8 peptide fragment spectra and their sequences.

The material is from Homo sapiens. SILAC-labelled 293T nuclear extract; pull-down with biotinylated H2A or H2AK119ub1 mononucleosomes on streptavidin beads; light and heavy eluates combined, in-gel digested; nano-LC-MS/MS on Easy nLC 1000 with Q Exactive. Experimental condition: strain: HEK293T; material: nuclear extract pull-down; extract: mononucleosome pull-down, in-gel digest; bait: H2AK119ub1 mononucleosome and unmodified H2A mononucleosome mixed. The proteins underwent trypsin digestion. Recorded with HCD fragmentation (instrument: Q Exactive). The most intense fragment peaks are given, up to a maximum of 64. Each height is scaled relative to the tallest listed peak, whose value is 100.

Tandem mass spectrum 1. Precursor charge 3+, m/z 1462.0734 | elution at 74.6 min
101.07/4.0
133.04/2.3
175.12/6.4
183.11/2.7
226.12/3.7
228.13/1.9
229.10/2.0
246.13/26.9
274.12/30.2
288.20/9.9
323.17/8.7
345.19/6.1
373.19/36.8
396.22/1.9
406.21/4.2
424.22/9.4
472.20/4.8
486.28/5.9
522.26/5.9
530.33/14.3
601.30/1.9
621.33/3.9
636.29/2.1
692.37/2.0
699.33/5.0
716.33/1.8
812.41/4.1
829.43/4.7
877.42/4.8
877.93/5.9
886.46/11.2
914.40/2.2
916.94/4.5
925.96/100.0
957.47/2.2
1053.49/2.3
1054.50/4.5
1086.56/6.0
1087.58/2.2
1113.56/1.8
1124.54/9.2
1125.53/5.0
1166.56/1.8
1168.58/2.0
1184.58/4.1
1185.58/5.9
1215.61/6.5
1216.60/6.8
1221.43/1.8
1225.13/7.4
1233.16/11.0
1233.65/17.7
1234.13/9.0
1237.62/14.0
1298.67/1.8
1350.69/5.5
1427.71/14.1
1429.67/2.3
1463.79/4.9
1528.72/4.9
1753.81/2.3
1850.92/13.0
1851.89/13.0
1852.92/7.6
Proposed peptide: C[+57.0215]LVIDDQLNILPISSHVATMEALPPQTPDESLGPSDLELR, 90%
PTMs: carbamidomethylation on C1
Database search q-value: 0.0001
Peaks accounted for: Q immonium at 101.07; a1 at 133.04; y1 at 175.12; int PQ at 226.12; int LN at 228.13; a2 at 246.13; b2 at 274.12; y2 at 288.20; int PPQ at 323.17; a3 at 345.19; b3 at 373.19; int PPQT at 424.22; int IDDQ at 472.20; b4 at 486.28; int PISSH at 522.26; y4 at 530.33; b5 at 601.30; int PISSHV at 621.33; b6 at 716.33; y7-NH3 at 812.41; y7 at 829.43; y16++ at 877.42; y16++ isotope at 877.93; y8 at 886.46; y17-H2O++ at 916.94; y17++ at 925.96; b8 at 957.47; b9-H2O at 1053.49; b9-NH3 at 1054.50; y10 at 1086.56; b10 at 1184.58; b10 isotope at 1185.58; y11 at 1215.61; y11 isotope at 1216.60; y23++ at 1234.13; y13 at 1427.71; y14 at 1528.72; y17 at 1850.92

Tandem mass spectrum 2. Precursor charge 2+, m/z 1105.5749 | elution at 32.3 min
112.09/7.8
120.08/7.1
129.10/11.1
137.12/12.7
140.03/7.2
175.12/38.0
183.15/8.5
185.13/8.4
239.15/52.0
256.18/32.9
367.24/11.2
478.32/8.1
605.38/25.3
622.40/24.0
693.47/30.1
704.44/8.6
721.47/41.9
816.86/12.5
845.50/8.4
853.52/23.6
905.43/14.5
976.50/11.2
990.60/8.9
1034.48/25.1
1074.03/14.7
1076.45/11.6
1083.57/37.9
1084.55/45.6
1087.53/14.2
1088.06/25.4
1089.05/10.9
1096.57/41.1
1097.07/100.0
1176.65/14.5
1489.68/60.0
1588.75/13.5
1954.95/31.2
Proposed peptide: VRGPIVVPTAGEETSGNSGNLR, 90%
PTMs: none
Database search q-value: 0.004
Peaks accounted for: R-NH3 immonium at 112.09; y1 at 175.12; b2-NH3 at 239.15; b2 at 256.18; int GPIV at 367.24; b6-NH3 at 605.38; b6 at 622.40; a7 at 693.47; b7-NH3 at 704.44; b7 at 721.47; y9 at 905.43; b10 at 990.60; y10 at 1034.48; precursor-H2O++ at 1096.57; precursor-NH3++ at 1097.07; y15 at 1489.68; y16 at 1588.75

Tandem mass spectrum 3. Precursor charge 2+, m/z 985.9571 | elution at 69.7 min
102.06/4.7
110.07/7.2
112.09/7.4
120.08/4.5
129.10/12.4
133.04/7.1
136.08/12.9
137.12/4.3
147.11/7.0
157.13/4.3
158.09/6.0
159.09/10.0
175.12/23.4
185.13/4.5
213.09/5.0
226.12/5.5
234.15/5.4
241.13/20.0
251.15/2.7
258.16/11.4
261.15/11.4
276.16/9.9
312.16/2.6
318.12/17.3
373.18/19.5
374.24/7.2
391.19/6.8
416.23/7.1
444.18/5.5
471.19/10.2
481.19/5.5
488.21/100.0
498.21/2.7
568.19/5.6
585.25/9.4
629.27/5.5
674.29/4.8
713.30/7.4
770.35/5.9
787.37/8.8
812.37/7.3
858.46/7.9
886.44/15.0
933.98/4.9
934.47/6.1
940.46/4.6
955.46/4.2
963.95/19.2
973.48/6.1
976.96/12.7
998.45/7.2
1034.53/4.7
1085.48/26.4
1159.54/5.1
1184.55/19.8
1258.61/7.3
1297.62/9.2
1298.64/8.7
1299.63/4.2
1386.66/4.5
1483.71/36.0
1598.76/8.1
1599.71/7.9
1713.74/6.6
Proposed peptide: TRDDWLVSWVQSYC[+57.0215]R, 90%
PTMs: carbamidomethylation on C14
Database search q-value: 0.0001
Peaks accounted for: R-NH3 immonium at 112.09; C(cam) immonium at 133.04; Y immonium at 136.08; y1-NH3 at 158.09; W immonium at 159.09; y1 at 175.12; b2-NH3 at 241.13; b2 at 258.16; y2-NH3 at 318.12; b3 at 373.18; b4-NH3 at 471.19; y3-NH3 at 481.19; b4 at 488.21; y3 at 498.21; y4 at 585.25; b5 at 674.29; y5 at 713.30; b6-NH3 at 770.35; b6 at 787.37; y6 at 812.37; b7 at 886.44; b8-H2O at 955.46; b8 at 973.48; precursor-H2O++ at 976.96; y7 at 998.45; y8 at 1085.48; b9 at 1159.54; y9 at 1184.55; b10 at 1258.61; y10 at 1297.62; b11 at 1386.66; y11 at 1483.71; y12 at 1598.76; y13 at 1713.74

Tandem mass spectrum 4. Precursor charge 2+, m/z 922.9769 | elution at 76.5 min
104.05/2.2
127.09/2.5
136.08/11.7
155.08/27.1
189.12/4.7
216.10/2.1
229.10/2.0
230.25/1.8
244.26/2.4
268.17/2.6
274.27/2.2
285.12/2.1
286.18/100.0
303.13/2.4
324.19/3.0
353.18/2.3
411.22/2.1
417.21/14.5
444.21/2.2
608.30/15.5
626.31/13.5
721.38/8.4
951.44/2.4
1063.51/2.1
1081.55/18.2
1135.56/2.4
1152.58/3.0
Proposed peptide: [-17.0265]-QVLSNTLDNIAYIMPGL, 99%
PTMs: cyclisation to pyroglutamate on the N-terminus
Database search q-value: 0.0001
Peaks accounted for: M immonium at 104.05; int PG-CO at 127.09; Y immonium at 136.08; int PG at 155.08; y2 at 189.12; int NT at 216.10; int MP at 229.10; y3-H2O at 268.17; int SNT-H2O at 285.12; y3 at 286.18; int SNT at 303.13; b3 at 324.19; b4 at 411.22; y4 at 417.21; int NTLD at 444.21; b6-H2O at 608.30; b6 at 626.31; b7-H2O at 721.38; b9-NH3 at 951.44; b10 at 1081.55; b11-NH3 at 1135.56; b11 at 1152.58

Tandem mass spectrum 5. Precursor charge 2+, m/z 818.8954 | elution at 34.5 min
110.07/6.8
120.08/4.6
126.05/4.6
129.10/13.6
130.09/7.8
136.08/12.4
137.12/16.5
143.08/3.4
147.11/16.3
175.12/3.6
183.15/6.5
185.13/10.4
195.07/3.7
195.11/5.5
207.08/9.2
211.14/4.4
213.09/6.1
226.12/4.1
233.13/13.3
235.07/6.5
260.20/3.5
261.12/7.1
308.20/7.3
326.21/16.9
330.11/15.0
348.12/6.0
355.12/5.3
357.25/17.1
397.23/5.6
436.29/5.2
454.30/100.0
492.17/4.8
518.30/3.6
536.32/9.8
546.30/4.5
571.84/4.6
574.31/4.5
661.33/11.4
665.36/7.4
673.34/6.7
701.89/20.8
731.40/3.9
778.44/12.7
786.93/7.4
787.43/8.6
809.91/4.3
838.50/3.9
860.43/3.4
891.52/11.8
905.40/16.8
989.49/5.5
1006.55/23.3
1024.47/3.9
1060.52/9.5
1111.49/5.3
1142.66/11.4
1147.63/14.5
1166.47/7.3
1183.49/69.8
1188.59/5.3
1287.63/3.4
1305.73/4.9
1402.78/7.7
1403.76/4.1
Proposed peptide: RFIEDEDYDPPIK, 99%
PTMs: none
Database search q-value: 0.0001
Peaks accounted for: F immonium at 120.08; y1-H2O at 129.10; y1-NH3 at 130.09; Y immonium at 136.08; y1 at 147.11; int PI-CO at 183.15; int PP at 195.11; int PI at 211.14; int DP at 213.09; y2 at 260.20; int PPI at 308.20; y3 at 357.25; y4-H2O at 436.29; y4 at 454.30; b4 at 546.30; b5 at 661.33; b7 at 905.40; b9-NH3 at 1166.47; b9 at 1183.49

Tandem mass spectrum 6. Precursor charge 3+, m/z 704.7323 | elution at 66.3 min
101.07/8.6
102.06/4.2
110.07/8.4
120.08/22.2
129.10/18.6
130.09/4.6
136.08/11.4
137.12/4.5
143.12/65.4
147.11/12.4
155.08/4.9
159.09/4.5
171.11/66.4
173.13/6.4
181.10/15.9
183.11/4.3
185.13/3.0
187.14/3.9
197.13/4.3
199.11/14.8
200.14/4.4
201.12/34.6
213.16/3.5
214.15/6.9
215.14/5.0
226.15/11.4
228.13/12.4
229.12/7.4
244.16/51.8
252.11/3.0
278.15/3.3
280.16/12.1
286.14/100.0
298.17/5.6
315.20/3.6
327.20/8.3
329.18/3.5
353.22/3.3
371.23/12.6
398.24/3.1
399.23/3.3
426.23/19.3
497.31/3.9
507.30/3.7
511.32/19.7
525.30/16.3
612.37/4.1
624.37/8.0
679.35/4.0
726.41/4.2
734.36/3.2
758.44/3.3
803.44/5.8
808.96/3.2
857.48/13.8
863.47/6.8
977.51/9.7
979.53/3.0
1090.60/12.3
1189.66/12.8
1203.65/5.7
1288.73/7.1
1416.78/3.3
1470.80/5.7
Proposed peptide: GLDIPTVQVVINHNTPGLPK, 99%
PTMs: none
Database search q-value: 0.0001
Peaks accounted for: Q immonium at 101.07; H immonium at 110.07; y1-H2O at 129.10; y1-NH3 at 130.09; a2 at 143.12; y1 at 147.11; int PG at 155.08; b2 at 171.11; int TV-CO at 173.13; int PT-H2O at 181.10; int TV-H2O at 183.11; int PT at 199.11; int VQ-CO at 200.14; int TV at 201.12; int VI at 213.16; y2-H2O at 226.15; int VQ at 228.13; int LD at 229.12; y2 at 244.16; int NH at 252.11; b3 at 286.14; y6-NH3++ at 298.17; int VQV at 327.20; int TVQ at 329.18; a4 at 371.23; b4 at 399.23; int PTVQ at 426.23; y5 at 511.32; int PTVQV at 525.30; y6 at 612.37; int PTVQVV at 624.37; y7 at 726.41; y14++ at 758.44; y15++ at 808.96; y16++ at 857.48; y8 at 863.47; y9 at 977.51; y10 at 1090.60; y11 at 1189.66; y12 at 1288.73; y13 at 1416.78

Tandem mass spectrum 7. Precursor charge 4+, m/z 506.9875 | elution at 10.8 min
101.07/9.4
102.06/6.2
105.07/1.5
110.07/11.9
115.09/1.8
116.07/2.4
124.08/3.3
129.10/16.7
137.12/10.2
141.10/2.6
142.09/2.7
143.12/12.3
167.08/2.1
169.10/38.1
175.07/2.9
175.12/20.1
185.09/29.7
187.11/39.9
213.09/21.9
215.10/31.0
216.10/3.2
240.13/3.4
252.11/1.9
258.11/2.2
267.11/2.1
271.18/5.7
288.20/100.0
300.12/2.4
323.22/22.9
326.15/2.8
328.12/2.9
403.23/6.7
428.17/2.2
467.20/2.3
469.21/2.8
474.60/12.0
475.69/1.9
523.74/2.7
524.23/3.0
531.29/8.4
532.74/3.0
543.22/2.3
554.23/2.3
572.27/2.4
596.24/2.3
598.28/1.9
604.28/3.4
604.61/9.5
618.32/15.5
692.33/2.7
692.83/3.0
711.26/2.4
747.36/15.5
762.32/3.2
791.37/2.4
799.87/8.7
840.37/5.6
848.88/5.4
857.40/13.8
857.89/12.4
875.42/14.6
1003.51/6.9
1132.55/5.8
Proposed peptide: VDPDSQNHEKQESQDLR, 99%
PTMs: none
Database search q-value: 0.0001
Peaks accounted for: Q immonium at 101.07; E immonium at 102.06; H immonium at 110.07; y1 at 175.12; int DP-CO at 185.09; a2 at 187.11; int DP at 213.09; b2 at 215.10; int SQ at 216.10; int NH at 252.11; int QE at 258.11; int HE at 267.11; y2-NH3 at 271.18; y2 at 288.20; int PDS at 300.12; int DPD at 328.12; y3 at 403.23; int SQNH at 467.20; y4 at 531.29; y15+++ at 604.28; y5 at 618.32; y11++ at 692.33; y11++ isotope at 692.83; y6 at 747.36; y13-NH3++ at 791.37; y13++ at 799.87; y14-NH3++ at 848.88; y14++ at 857.40; y7 at 875.42; y8 at 1003.51; y9 at 1132.55

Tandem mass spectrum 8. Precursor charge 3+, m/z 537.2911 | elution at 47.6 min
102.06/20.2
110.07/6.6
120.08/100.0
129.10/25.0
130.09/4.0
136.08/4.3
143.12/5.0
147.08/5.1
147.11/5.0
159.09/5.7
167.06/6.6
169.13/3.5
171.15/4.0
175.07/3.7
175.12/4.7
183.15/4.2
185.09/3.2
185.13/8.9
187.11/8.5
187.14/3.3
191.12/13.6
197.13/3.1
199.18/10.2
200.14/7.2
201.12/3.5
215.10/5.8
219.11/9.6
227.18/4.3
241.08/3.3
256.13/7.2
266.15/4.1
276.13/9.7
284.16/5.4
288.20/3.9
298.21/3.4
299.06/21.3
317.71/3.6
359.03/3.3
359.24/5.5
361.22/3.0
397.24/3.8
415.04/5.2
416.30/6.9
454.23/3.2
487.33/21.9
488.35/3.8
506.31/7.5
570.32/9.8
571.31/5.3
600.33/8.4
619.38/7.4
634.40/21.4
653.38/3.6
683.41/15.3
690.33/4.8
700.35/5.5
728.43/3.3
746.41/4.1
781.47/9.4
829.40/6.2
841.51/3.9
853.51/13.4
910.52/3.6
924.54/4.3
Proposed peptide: KVDVEEEFFALRK, 99%
PTMs: none
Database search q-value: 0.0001
Peaks accounted for: E immonium at 102.06; F immonium at 120.08; y1-H2O at 129.10; y1-NH3 at 130.09; y1 at 147.11; y3-NH3++ at 200.14; y5++ at 317.71; y3 at 416.30; y4 at 487.33; y5 at 634.40; b6 at 700.35; y6 at 781.47; b7 at 829.40; y7 at 910.52